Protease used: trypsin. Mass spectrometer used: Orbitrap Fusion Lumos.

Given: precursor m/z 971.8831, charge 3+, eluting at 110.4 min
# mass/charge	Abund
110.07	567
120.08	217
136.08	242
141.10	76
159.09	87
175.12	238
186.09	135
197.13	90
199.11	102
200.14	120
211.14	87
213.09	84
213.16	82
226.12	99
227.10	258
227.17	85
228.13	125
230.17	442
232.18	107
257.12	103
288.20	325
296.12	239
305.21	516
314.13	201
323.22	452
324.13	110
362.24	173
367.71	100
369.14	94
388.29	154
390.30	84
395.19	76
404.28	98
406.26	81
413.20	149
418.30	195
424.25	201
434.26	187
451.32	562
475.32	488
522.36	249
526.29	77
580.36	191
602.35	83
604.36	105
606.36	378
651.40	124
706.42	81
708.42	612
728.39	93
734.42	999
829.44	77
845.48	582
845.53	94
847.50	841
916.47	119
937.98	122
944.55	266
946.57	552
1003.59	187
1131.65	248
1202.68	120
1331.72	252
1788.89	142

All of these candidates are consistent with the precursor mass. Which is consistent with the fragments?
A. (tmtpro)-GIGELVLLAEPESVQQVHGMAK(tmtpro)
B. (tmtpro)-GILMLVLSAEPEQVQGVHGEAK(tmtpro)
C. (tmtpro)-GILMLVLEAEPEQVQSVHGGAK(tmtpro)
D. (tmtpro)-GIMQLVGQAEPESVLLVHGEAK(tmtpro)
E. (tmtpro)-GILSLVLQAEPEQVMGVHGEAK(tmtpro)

D, (tmtpro)-GIMQLVGQAEPESVLLVHGEAK(tmtpro).

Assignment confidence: secure
Peak assignments: y1 at 451.32, y2 at 522.36, y3 at 651.40, y4 at 708.42, y5 at 845.48, y6 at 944.55, b1 at 362.24, b2 at 475.32, b3 at 606.36, b4 at 734.42, b5 at 847.50, b6 at 946.57, b7 at 1003.59, b8 at 1131.65, b9 at 1202.68, b10 at 1331.72, a4 at 706.42, int. GQ at 186.09, int. EP-CO at 199.11, int. LV at 213.16, int. EP at 227.10, int. LL at 227.17, int. GQA at 257.12, int. PES-H2O at 296.12, int. PES at 314.13, int. HGE at 324.13, int. PESV at 413.20, int. PESVL at 526.29, H immonium at 110.07, tag ion at 305.21